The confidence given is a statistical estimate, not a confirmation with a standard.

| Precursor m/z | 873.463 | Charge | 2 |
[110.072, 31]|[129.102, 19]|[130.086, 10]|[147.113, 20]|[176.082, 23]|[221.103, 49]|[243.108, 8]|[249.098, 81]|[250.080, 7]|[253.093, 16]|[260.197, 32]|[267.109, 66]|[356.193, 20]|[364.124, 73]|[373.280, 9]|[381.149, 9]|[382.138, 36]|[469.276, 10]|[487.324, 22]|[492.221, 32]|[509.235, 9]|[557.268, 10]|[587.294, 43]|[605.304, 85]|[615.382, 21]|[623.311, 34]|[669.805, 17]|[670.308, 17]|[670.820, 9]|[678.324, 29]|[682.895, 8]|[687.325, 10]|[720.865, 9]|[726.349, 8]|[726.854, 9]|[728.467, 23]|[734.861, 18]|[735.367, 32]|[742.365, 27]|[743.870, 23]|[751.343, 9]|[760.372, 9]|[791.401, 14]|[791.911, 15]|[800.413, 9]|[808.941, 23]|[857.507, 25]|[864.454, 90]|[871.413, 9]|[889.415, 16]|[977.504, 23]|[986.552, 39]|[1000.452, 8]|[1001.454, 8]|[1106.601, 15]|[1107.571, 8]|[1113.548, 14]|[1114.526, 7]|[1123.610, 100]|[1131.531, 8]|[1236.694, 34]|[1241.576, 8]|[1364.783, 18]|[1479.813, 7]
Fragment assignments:
m/z 147.113: y1 +K
m/z 260.197: y2 +I
m/z 373.280: y3 +L
m/z 487.324: y4 +N
m/z 615.382: y5 +Q
m/z 728.467: y6 +I
m/z 857.507: y7 +E
m/z 986.552: y8 +E
m/z 1123.610: y9 +H
m/z 1236.694: y10 +L
m/z 1364.783: y11 +K
m/z 682.895: y11^2
m/z 1479.813: y12 +D
m/z 808.941: y13^2 +H
m/z 267.109: b2 +EH
m/z 382.138: b3 +D
m/z 623.311: b5 +KL
m/z 760.372: b6 +H
m/z 889.415: b7 +E
m/z 1131.531: b9 +EI
m/z 687.325: b11^2 +QN
m/z 743.870: b12^2 +L
m/z 800.413: b13^2 +I
m/z 129.102: y1-18
m/z 130.086: y1-17
m/z 249.098: b2-18
m/z 364.124: b3-18
m/z 492.221: b4-18
m/z 605.304: b5-18
m/z 742.365: b6-18
m/z 871.413: b7-18
m/z 1000.452: b8-18
m/z 1114.526: b9-17
m/z 557.268: b9-18^2
m/z 678.324: b11-18^2
m/z 734.861: b12-18^2
m/z 791.401: b13-18^2
m/z 864.454: p-18^2
m/z 243.108: int(QN)
m/z 253.093: int(HD)
m/z 356.193: int(IQN)
m/z 469.276: int(IQNL)
m/z 509.235: int(LHEE)
m/z 110.072: imm H
m/z 1001.454: b8-18 iso1
Call: EHDKLHEEIQNLIK
Probability: 99%
Formula: C76H124N22O25; Intensity explained: 79%; Protein: Telomeric repeat-binding factor 1 (TERF1, P54274); Precursor neutral mass: 1744.911 Da; Order taken from the database: none

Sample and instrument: The sample comes from Homo sapiens. Proteolytic enzyme: trypsin. The fragmentation method was HCD.